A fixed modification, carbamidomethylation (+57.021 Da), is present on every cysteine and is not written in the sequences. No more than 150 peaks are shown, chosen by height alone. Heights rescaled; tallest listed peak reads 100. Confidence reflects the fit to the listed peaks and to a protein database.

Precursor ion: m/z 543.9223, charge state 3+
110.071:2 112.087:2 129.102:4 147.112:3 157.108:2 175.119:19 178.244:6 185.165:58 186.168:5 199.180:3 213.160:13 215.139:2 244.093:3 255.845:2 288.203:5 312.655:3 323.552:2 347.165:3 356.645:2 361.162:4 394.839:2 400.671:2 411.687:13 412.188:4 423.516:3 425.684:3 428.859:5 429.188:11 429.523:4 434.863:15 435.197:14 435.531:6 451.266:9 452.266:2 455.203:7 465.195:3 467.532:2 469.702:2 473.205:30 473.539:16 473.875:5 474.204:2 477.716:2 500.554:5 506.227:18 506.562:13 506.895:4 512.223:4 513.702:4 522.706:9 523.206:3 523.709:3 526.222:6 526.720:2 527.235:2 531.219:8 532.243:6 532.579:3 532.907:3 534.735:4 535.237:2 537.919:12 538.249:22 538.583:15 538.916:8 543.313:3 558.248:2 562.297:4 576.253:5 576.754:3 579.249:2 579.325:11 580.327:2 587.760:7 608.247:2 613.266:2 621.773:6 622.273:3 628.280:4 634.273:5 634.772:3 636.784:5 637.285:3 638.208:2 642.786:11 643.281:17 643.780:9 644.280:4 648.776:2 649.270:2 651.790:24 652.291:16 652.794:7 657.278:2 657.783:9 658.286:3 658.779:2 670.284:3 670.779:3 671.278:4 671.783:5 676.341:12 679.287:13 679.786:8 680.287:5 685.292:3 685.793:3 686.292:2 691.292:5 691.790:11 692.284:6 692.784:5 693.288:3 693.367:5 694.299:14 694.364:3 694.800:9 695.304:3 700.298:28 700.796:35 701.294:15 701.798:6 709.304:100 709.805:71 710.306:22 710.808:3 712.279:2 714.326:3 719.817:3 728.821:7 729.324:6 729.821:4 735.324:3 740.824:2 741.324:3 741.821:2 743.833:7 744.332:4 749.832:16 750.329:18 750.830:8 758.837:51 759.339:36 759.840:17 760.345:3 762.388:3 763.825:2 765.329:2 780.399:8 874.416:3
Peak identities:
y11(2+)	709.30
y11(2+) M+1	709.81
a2	185.17
y12(2+)	758.84
y12(2+) M+1	759.34
y11-NH3(2+)	700.80
y11(3+)	473.21
y11-H2O(2+)	700.30
y10(2+)	651.79
prec-NH3(3+)	538.25
y11(2+) M+2	710.31
y1	175.12
y12(3+)	506.23
y12-NH3(2+)	750.33
y10-NH3(2+)	643.28
y12(2+) M+2	759.84
y11(3+) M+1	473.54
y10(2+) M+1	652.29
y12-H2O(2+)	749.83
y11-NH3(2+) M+1	701.29
y10(3+)	434.86
prec-NH3(3+) M+1	538.58
y10(3+) M+1	435.20
b2	213.16
y12(3+) M+1	506.56
y5-NH3	676.34
prec-H2O(3+)	537.92
y4	579.33
y10-H2O(2+)	642.79
y3	451.27
y10-NH3(2+) M+1	643.78
y8-NH3(2+)	522.71
prec-NH3(3+) M+2	538.92
y12-NH3(2+) M+1	750.83
y6	780.40
y8(2+)	531.22
y9(2+)	587.76
y10(2+) M+2	652.79
y10(3+) M+2	435.53
y11-NH3(2+) M+2	701.80
a2 M+1	186.17
y5	693.37
y11(3+) M+2	473.88
y2	288.20
y10-NH3(2+) M+2	644.28
y4-NH3	562.30
y12(3+) M+2	506.90
y8-NH3(2+) M+1	523.21
y11(2+) M+3	710.81
y5 M+1	694.36
y12(2+) M+3	760.35
y7-H2O(2+)	465.20
y8-NH3(2+) M+2	523.71
int. DQ	244.09
y6-H2O	762.39
y9-NH3(2+)	579.25
y4 M+1	580.33
y1-H2O	157.11
y3 M+1	452.27
immonium R-NH3	112.09
Best match: LVDQINESNQYIR with a calcium ion in place of two protons (+37.947 Da) (unlocalised)
P(correct): 0.90

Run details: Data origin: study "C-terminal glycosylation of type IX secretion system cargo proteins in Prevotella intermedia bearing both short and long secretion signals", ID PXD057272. The sample analysed here came from Prevotella intermedia ATCC 25611 = DSM 20706. The proteins had been digested by trypsin. Instrument = Orbitrap Fusion Lumos.